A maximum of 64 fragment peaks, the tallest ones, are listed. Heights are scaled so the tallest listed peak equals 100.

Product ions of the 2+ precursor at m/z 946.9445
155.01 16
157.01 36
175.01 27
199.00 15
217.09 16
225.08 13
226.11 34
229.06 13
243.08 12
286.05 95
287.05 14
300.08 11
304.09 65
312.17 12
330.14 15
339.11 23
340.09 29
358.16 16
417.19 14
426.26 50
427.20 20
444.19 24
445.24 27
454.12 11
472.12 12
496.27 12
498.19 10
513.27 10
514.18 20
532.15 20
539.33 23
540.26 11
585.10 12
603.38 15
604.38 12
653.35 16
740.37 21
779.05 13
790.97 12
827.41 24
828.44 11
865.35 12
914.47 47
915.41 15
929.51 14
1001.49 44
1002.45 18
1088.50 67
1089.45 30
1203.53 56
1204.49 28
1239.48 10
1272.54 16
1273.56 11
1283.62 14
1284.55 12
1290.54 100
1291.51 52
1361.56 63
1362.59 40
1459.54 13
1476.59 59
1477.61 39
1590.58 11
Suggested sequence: SSELDASDSSSSSNLSLAK[+8.0142]
Certainty: 99%
Chemical formula: C68[13C]6H125N19[15N]2O36; Error: +0.3 ppm; Matched intensity: 74%; Protein match: MAP/microtubule affinity-regulating kinase 3 (MARK3, P27448); Protein positions: 368-386; Organism: Homo sapiens; Measured neutral mass: 1891.874 Da
Ions assigned: y13 1290.54, b3-H2O 286.05, y11 1088.50, b3 304.09, y14 1361.56, y15 1476.59, y12 1203.53, y13 M+1 1291.51, y4 426.26, y9 914.47, y10 1001.49, y14 M+1 1362.59, y15 M+1 1477.61, b2-H2O 157.01, y2 226.11, y11 M+1 1089.45, y12 M+1 1204.49, b2 175.01, y8 827.41, y3 339.11, y5 539.33, y7 740.37, b5-H2O 514.18, b5 532.15, y4 M+1 427.20, y10 M+1 1002.45, y1 155.01, y13-H2O 1272.54, y6 653.35, y9 M+1 915.41, b4 417.19, b6-H2O 585.10, y8 M+1 828.44

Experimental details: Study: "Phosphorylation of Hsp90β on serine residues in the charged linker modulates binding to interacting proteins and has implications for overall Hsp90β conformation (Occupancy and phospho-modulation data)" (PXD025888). The material is from Homo sapiens. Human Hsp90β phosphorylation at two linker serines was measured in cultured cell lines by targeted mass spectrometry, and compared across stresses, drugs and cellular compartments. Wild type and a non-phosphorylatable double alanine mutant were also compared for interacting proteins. Spectrometer: Orbitrap Fusion. Fragment m/z values are accurate only to about 0.5.